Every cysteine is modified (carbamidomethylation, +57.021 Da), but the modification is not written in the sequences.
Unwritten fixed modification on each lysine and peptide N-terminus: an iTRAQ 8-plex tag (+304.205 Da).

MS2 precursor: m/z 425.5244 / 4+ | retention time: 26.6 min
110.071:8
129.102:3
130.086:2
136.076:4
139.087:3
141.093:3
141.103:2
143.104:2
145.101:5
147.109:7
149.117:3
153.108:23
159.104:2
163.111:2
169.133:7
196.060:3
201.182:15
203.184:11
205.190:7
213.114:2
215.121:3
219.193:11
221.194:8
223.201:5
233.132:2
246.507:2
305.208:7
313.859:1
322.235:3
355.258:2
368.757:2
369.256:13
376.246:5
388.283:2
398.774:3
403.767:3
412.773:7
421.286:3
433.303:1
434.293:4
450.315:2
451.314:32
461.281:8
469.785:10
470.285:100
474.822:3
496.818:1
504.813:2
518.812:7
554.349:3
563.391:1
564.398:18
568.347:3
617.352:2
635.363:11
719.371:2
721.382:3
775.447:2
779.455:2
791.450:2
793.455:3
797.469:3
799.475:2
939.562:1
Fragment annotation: intact tag (305.208), b1^2 (369.256), b2-H2O^2 (403.767), b2^2 (412.773), y1-H2O (433.303), y1-NH3 (434.293), y1 (451.314), b3-H2O^2 (461.281), b3^2 (470.285), b4^2 (518.812), y2 (564.398), b5^2 (568.347), b3 (939.562)
Peptide matches: {"KSDPVIK": "99%"}
Modifications: only the fixed ones
Calculated mass: 1698.0808 Da
Bond coverage: 6 of 6
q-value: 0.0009
Order taken from the database: none

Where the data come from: This one is from Capra hircus. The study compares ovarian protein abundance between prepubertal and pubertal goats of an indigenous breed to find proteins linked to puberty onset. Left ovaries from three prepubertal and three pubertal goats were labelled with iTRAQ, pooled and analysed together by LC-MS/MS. Recorded for this sample: strain: Anhui white goat; material: ovary; itraq mix: prepubertal and pubertal ovaries. For digestion, trypsin was used. The instrument in this experiment was Q Exactive HF.